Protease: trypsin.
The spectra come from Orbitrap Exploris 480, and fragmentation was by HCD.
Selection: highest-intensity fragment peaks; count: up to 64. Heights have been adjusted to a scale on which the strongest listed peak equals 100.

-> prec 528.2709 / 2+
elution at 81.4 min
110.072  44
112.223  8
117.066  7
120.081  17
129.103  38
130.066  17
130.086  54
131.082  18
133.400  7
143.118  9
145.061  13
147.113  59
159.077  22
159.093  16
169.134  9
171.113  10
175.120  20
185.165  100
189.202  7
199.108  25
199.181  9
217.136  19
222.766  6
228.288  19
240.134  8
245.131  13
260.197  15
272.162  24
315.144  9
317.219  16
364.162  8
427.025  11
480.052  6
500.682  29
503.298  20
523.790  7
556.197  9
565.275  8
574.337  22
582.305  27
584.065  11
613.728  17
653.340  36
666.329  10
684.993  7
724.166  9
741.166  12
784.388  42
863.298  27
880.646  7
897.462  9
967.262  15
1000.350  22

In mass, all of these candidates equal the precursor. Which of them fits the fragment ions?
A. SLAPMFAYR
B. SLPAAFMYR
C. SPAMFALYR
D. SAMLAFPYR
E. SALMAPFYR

E, i.e. SALMAPFYR. Matched ions (b and y): 3 for A, 1 for B, 1 for C, 5 for D and 7 for E.

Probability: 0.99
Peak identities: y6+ at 784.388 | y5+ at 653.340 | y4+ at 582.305 | b3+ at 272.162 | b2+ at 159.077 | y1+ at 175.120 | a2+ at 131.082 | immonium F at 120.081 | y7+ at 897.462 | y4-NH3+ at 565.275